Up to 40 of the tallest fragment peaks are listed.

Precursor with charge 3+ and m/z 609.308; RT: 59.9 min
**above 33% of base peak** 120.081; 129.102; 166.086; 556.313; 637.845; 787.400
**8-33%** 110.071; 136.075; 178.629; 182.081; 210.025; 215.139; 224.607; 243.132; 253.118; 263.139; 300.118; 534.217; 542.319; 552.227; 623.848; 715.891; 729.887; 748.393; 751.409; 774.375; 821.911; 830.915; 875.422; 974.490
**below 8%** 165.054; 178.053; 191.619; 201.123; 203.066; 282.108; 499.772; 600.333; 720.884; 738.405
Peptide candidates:
* TIRERPSSAIYPSDSF (90%)
Modifications: none
Elemental formula: C80H124N22O27
Theoretical neutral mass: 1824.9006 Da
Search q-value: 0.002
Source protein: Rho guanine nucleotide exchange factor 2 (ARHGEF2, Q92974)
Position in protein: 115-130
Species: Homo sapiens
Order not shown by the fragments: T1-I2, R3-A9, P12-S13
Peak assignments: F immonium (120.08); Y immonium (136.08); y1 (166.09); internal SD (203.07); b2 (215.14); y2 (253.12); internal PSD-18 (282.11); internal PSD (300.12); b9^2 (499.77); y5-18 (534.22); y5 (552.23); b10^2 (556.31); b11^2 (637.85); b13-18^2 (720.88); b13^2 (729.89); b14^2 (787.40); b15-18^2 (821.91); b15^2 (830.92)

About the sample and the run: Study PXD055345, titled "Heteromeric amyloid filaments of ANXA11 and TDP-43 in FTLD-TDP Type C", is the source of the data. In terms of species, the sample is from Homo sapiens. Sample conditions: material: prefrontal cortex, sarkosyl-insoluble filament extract; clinical group: FTLD-TDP type C; extract: sarkosyl-insoluble, chymotrypsin digest; fraction: 3. Protease for the digest: chymotrypsin. Tandem mass spectra were obtained on Q Exactive Plus by means of HCD fragmentation.